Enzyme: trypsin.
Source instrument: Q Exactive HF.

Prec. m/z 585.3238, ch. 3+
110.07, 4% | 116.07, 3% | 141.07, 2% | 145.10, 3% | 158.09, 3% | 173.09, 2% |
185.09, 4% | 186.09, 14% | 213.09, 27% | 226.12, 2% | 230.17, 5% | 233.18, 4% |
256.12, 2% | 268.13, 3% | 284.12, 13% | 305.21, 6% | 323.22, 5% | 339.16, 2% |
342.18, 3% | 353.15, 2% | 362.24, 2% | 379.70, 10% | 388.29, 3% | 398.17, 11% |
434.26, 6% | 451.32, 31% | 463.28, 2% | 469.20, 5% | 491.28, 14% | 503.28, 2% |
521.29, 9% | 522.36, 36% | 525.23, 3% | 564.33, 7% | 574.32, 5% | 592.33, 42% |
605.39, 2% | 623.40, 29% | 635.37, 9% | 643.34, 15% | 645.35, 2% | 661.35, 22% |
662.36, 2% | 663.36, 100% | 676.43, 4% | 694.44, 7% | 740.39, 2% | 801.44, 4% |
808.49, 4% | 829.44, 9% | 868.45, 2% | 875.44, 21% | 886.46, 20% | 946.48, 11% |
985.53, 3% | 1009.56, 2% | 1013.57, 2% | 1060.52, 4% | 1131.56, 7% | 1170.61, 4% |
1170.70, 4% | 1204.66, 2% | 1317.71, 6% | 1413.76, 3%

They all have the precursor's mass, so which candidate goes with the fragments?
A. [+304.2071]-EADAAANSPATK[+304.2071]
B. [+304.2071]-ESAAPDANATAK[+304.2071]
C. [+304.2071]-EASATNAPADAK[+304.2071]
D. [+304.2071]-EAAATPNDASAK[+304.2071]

B, namely [+304.2071]-ESAAPDANATAK[+304.2071]. Matches among the b and y ions: 4 for A, 13 for B, 5 for C and 3 for D.

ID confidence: very strong
Assignments: int(AT-CO) = 145.10, int(AN-CO) = 158.09, int(AT) = 173.09, int(PD-CO) = 185.09, int(AN) = 186.09, int(PD) = 213.09, int(APD) = 284.12, cleaved tag = 305.21, int(PDAN) = 398.17, b1 = 434.26, y1 = 451.32, int(PDANA) = 469.20, b2-H2O = 503.28, b2 = 521.29, y2 = 522.36, a3 = 564.33, b3-H2O = 574.32, b3 = 592.33, y3-H2O = 605.39, y3 = 623.40, a4 = 635.37, b4-H2O = 645.35, b4 = 663.36, y4-H2O = 676.43, y4 = 694.44, y5 = 808.49, b6 = 875.44, b7 = 946.48, b8 = 1060.52, b9 = 1131.56